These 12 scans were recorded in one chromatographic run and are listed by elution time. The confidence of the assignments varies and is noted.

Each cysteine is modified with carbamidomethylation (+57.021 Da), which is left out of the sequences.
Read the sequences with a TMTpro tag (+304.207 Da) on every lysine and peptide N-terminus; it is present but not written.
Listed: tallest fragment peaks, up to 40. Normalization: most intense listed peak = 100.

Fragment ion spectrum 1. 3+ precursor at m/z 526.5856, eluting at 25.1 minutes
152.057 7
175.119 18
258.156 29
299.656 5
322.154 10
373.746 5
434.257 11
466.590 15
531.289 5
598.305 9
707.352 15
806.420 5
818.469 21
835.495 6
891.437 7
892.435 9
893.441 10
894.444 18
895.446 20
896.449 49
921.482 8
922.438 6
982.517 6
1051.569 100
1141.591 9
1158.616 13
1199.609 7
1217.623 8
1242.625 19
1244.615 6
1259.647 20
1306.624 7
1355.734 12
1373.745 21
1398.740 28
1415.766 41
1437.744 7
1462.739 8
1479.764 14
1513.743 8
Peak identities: y1 = 175.119, y2 = 322.154, b1 = 434.257, b4 = 818.469, y2-64 = 258.156, b7-98 = 1158.616
Potential peptides: {"ELRDS(+79.97)RDM(+15.99)R": "fairly confident"}
PTMs: phosphorylation on S5 and oxidation on M8; Molecular formula: C53[13C]7H106N19[15N]2O24PS; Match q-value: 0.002

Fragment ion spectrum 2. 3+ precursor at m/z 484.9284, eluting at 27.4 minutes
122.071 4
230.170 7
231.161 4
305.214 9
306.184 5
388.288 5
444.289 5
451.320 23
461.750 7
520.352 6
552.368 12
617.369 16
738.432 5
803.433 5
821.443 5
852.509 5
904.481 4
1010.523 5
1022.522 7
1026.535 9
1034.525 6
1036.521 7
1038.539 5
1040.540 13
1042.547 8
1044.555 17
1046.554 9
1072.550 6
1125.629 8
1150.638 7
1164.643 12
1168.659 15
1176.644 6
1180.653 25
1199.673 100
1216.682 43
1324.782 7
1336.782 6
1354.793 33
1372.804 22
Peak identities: y1 = 451.320, y2 = 552.368, y4 = 738.432, b1^2 = 231.161, b3-98 = 617.369, b5-98 = 803.433, b6-98 = 904.481, a2 = 520.352, intact tag = 305.214
Potential peptides: {"RSS(+79.97)GETK": "leaning", "RS(+79.97)SGETK": "doubtful"}
The fragments leave the site open.

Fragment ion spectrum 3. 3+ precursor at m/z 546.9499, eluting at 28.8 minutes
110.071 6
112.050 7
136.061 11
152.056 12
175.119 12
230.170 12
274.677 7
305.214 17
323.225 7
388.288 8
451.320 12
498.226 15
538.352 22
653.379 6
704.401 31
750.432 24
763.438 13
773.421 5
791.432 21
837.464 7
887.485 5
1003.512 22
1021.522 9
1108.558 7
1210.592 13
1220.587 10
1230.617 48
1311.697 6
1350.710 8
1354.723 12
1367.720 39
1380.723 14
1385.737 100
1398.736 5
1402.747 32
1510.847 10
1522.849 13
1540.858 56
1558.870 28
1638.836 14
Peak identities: y1 = 451.320, y2 = 538.352, y3 = 653.379, y4 = 750.432, y5 = 837.464, b2^2 = 274.677, b4-98 = 704.401, b5-98 = 791.432, b7-98 = 1003.512, precursor = 1638.836, intact tag = 305.214
Potential peptides: {"SRSS(+79.97)SPDSK": "tentative", "SRS(+79.97)SSPDSK": "doubtful", "SRSSS(+79.97)PDSK": "doubtful", "S(+79.97)RSSSPDSK": "doubtful"}
The fragments leave the site open.

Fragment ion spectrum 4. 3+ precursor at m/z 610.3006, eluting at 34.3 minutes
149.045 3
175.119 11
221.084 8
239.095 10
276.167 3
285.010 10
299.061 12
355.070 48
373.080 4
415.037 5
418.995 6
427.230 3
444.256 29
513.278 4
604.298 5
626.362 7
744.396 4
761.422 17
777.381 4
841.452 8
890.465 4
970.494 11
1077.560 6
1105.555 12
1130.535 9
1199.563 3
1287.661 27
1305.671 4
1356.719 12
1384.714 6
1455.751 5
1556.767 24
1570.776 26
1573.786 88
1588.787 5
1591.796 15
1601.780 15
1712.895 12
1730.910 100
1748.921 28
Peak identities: y1 = 175.119, y2 = 276.167, y4 = 444.256, b4 = 761.422, b5 = 890.465, b7 = 1105.555, y4-17 = 427.230, y5-98 = 513.278, y6-98 = 626.362, y8-98 = 841.452, y9-98 = 970.494, y11-98 = 1199.563, b4-17 = 744.396, b9-98 = 1287.661, b10-98 = 1384.714, b11-98 = 1455.751, a7 = 1077.560, precursor-18^3 = 604.298
Potential peptides: {"ARNDESQLS(+79.97)PATR": "confident"}
PTMs: phosphorylation on S9; Molecular formula: C65[13C]7H123N22[15N]2O29P; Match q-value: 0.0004

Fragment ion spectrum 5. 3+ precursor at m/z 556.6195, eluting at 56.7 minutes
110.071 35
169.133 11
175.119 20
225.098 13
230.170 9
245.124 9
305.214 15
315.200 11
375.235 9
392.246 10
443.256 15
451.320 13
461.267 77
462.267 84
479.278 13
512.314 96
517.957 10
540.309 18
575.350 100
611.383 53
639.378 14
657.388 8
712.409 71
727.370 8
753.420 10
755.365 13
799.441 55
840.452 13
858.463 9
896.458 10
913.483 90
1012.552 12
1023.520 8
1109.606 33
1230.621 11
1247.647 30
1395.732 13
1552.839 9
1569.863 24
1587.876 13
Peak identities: y1 = 175.119, y3 = 375.235, y4 = 462.267, y5 = 575.350, y6 = 712.409, y7 = 799.441, y8 = 913.483, y9 = 1012.552, y10 = 1109.606, b1 = 392.246, b4 = 755.365, y2-17 = 245.124, y8-17 = 896.458, b2-98 = 461.267, b4-98 = 657.388, b6-98 = 858.463, a4 = 727.370, int SH = 225.098, immonium H = 110.071, intact tag = 305.214
Potential peptides: {"SS(+79.97)PVNSHLSLSR": "confident"}
PTMs: phosphorylation on S2; Molecular formula: C61[13C]7H116N19[15N]2O25P; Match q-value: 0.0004

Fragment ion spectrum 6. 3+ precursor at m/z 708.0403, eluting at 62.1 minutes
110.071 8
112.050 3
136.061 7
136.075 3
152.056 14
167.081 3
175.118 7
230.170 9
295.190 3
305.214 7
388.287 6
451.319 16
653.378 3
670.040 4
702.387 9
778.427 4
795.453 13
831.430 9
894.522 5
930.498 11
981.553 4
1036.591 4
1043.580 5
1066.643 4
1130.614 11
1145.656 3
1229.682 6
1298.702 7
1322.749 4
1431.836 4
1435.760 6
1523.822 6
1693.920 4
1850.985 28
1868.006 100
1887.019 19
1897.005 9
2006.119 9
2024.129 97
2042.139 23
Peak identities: y1 = 175.118, y7 = 702.387, y8 = 831.430, y9 = 930.498, y10 = 1043.580, y11 = 1130.614, y12 = 1229.682, b2^2 = 295.190, y13-98 = 1298.702, y14-98 = 1435.760, b4-98 = 795.453, b5-98 = 894.522, b6-98 = 981.553, b9-98 = 1322.749, b11-98 = 1523.822, b13-98 = 1693.920, immonium H = 110.071, intact tag = 305.214
Potential peptides: {"QRHS(+79.97)VSIVESNLGVGR": "confident"}
PTMs: phosphorylation on S4; Molecular formula: C80[13C]7H150N27[15N]2O30P; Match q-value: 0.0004

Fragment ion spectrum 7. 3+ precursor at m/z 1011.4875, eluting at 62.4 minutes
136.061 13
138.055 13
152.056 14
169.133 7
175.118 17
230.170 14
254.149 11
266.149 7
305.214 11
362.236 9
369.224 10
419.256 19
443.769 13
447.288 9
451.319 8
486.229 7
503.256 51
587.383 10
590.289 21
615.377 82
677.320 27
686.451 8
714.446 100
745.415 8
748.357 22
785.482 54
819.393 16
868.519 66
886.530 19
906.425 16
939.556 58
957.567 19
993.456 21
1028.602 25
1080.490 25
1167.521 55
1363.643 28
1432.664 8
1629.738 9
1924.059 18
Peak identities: y1 = 175.118, y5 = 503.256, y6 = 590.289, y7 = 677.320, y8 = 748.357, y9 = 819.393, y10 = 906.425, y11 = 993.456, y12 = 1080.490, y13 = 1167.521, y15 = 1363.643, b1 = 362.236, b2 = 419.256, b4 = 615.377, b5 = 714.446, b6 = 785.482, b7 = 886.530, b8 = 957.567, b9 = 1028.602, y5-17 = 486.229, y16-98 = 1432.664, b7-18 = 868.519, b8-18 = 939.556, a4 = 587.383, a5 = 686.451, int GPV = 254.149, intact tag = 305.214
Potential peptides: {"GGPVVATAASTAGGTS(+79.97)PVSSSSAASSPSSGR": "leaning", "GGPVVATAAS(+79.97)TAGGTSPVSSSSAASSPSSGR": "doubtful", "GGPVVATAAST(+79.97)AGGTSPVSSSSAASSPSSGR": "doubtful"}
The fragments leave the site open.

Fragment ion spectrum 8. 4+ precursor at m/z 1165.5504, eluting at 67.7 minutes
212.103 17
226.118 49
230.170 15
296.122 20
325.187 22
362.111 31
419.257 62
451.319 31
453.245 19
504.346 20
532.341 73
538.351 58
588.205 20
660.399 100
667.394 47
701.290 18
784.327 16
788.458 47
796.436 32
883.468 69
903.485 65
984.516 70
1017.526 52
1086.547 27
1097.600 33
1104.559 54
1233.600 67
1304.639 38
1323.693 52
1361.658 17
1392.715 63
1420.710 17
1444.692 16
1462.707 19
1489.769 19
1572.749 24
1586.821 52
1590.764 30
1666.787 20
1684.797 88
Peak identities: y1 = 451.319, y2 = 538.351, y3 = 667.394, y4 = 796.436, y5 = 883.468, y6 = 984.516, y7 = 1097.600, y9 = 1323.693, y12 = 1684.797, b1 = 419.257, b2 = 532.341, b3 = 660.399, b4 = 788.458, b5 = 903.485, b6 = 1017.526, b7 = 1104.559, b8 = 1233.600, b9 = 1304.639, b10 = 1361.658, b11 = 1462.707, b12 = 1590.764, y10-98 = 1392.715, y11-98 = 1489.769, y12-98 = 1586.821, y12-18 = 1666.787, b7-18 = 1086.547, b11-18 = 1444.692, b12-18 = 1572.749, a2 = 504.346, int QP = 226.118, int PQV = 325.187, int PPS(+79.97) = 362.111, int QPQV = 453.245, int PPS(+79.97)PE = 588.205, int PPS(+79.97)PEL = 701.290
Potential peptides: {"NIQQDNSEAGTQPQVQTDGQQTSQSPPS(+79.97)PELTSEESK": "confident"}
PTMs: phosphorylation on S28; Molecular formula: C176[13C]14H307N50[15N]4O79P; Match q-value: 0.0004

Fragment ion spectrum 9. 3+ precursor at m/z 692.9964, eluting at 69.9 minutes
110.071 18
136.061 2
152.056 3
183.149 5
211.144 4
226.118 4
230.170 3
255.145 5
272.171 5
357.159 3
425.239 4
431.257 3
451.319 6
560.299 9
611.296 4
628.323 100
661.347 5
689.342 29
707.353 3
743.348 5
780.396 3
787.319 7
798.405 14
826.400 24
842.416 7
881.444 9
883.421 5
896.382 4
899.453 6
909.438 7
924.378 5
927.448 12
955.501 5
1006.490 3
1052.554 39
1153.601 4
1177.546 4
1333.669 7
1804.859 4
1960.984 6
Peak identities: y2 = 272.171, y5 = 628.323, y6 = 743.348, y7 = 842.416, y8 = 955.501, y9 = 1052.554, y10 = 1153.601, b4 = 787.319, b5 = 924.378, y2-17 = 255.145, y5-17 = 611.296, b2-98 = 431.257, b3-98 = 560.299, b4-98 = 689.342, b5-98 = 826.400, b6-98 = 927.448, a5 = 896.382, int PL-28 = 183.149, int PL = 211.144, int PQ = 226.118, int PQM = 357.159, int PLVD = 425.239, immonium H = 110.071
Potential peptides: {"GS(+79.97)EEHTPLVDPQMPR": "confident"}
PTMs: phosphorylation on S2; Molecular formula: C79[13C]7H139N22[15N]2O31PS; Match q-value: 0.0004

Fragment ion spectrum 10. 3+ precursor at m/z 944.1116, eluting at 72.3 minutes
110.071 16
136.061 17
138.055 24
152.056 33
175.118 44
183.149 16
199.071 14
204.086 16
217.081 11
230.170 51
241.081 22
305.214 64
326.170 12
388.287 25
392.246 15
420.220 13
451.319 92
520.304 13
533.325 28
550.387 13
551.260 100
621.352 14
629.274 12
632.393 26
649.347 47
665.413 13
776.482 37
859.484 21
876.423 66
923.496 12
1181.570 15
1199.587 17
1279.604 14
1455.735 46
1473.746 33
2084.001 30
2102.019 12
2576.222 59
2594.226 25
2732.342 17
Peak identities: y1 = 175.118, y4 = 420.220, y5 = 551.260, y8 = 876.423, y14 = 1473.746, b1 = 392.246, b2 = 520.304, b3 = 649.347, b5 = 859.484, y11-17 = 1199.587, y14-18 = 1455.735, y20-98 = 2084.001, a3 = 621.352, int SE-18 = 199.071, int SE = 217.081, int PLD = 326.170, intact tag = 305.214
Potential peptides: {"SQEPIS(+79.97)SEDSVAPRSPLDMASSR": "doubtful", "SQEPISS(+79.97)EDSVAPRSPLDMASSR": "doubtful", "SQEPISSEDSVAPRS(+79.97)PLDMASSR": "doubtful", "SQEPISSEDS(+79.97)VAPRSPLDMASSR": "doubtful"}
The fragments leave the site open.

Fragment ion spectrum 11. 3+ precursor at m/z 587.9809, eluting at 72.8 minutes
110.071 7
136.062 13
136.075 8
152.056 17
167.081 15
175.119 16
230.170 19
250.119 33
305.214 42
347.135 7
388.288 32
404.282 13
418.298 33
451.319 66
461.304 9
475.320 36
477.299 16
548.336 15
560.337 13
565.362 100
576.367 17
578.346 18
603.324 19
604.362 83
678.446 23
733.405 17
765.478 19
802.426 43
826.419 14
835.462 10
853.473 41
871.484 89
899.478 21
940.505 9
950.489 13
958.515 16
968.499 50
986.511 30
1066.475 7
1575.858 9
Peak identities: y1 = 451.319, y2 = 565.362, y3 = 678.446, y4 = 765.478, b1 = 418.298, b2 = 475.320, b3 = 604.362, b4 = 733.405, y2-17 = 548.336, b5-98 = 802.426, b6-98 = 899.478, b7-98 = 986.511, b7-18 = 1066.475, a3 = 576.367, intact tag = 305.214
Potential peptides: {"LGEES(+79.97)PSLNK": "confident"}
PTMs: phosphorylation on S5; Molecular formula: C61[13C]14H127N14[15N]4O27P; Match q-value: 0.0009

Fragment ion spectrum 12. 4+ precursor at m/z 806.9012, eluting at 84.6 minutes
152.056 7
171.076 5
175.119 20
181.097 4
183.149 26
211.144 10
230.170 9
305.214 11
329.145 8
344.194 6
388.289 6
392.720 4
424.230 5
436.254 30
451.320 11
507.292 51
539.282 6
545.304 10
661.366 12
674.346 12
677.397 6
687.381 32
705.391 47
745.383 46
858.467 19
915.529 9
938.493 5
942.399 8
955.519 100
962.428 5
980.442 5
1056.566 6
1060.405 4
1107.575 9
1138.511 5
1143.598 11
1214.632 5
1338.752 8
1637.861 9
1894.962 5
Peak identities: y1 = 175.119, y4 = 545.304, y5 = 674.346, y6 = 745.383, y7 = 858.467, y8 = 955.519, y9 = 1056.566, y10 = 1143.598, y11 = 1214.632, b1 = 436.254, b2 = 507.292, b4 = 705.391, b6 = 915.529, y8-17 = 938.493, b4-18 = 687.381, b10-98 = 1338.752, b13-98 = 1637.861, a4 = 677.397, int PI-28 = 183.149, int PI = 211.144, int AEQ = 329.145, int PIAEQ = 539.282, intact tag = 305.214
Potential peptides: {"MAPTPIPTRS(+79.97)PSDSSTASTPIAEQIER": "leaning", "MAPTPIPT(+79.97)RSPSDSSTASTPIAEQIER": "doubtful", "MAPTPIPTRSPS(+79.97)DSSTASTPIAEQIER": "doubtful"}
The fragments leave the site open.

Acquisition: Source organism: Mus musculus. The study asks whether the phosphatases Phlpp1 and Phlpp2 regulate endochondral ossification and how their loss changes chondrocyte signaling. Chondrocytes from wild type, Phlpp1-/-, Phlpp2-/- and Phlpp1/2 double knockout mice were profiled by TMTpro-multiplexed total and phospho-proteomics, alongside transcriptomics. Experimental condition: material: chondrocytes; extract: phosphopeptide enriched (Fe-NTA); fraction: 07. Protease: trypsin. Source instrument: Orbitrap Fusion Lumos.